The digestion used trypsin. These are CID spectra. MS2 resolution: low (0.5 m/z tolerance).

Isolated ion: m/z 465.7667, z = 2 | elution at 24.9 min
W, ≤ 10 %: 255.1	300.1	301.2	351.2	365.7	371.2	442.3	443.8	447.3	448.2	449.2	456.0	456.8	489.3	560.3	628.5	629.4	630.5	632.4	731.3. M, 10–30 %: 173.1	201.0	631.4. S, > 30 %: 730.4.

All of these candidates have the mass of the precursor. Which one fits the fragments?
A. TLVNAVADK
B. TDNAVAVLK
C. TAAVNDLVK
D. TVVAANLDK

Final answer: D, TVVAANLDK.

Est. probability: 0.99
Peak annotations: 489.3 (y4), 560.3 (y5), 631.4 (y6), 730.4 (y7), 365.7 (y7++), 201.0 (b2), 300.1 (b3), 371.2 (b4), 442.3 (b5), 173.1 (a2), 456.8 (precursor-H2O++), 632.4 (y6 isotope), 731.3 (y7 isotope)